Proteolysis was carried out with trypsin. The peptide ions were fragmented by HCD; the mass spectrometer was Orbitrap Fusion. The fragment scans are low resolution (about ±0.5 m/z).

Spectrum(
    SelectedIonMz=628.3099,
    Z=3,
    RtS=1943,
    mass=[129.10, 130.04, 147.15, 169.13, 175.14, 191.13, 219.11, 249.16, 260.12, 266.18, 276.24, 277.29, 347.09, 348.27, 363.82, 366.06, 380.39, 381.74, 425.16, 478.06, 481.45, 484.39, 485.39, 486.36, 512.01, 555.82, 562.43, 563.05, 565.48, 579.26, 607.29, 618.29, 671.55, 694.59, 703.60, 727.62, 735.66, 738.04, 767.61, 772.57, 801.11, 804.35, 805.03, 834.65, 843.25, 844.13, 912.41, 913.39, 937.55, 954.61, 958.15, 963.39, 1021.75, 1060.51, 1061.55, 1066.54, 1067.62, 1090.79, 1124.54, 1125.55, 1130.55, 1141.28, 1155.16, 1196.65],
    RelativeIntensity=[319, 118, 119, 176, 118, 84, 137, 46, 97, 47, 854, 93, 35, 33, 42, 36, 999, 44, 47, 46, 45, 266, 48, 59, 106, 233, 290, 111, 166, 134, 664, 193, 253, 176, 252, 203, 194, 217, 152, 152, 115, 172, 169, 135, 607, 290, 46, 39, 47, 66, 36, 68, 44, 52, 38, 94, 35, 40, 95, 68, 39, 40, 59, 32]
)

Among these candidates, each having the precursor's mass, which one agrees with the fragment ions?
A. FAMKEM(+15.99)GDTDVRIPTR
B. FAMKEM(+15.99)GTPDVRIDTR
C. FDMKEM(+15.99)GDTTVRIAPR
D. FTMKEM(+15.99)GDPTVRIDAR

Best fit: B

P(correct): 95%
Peak annotations: 175.14 y1, 276.24 y2, 380.39 y6++, 565.48 y10++, 703.60 y12++, 767.61 y13++, 512.01 y13+++, 555.82 y14+++, 219.11 b2, 607.29 b5, 912.41 b8, 1124.54 b10, 563.05 b10++, 804.35 b14++, 738.04 b13-H2O++, 191.13 a2, 579.26 a5 or y15+++, 1125.55 b10 isotope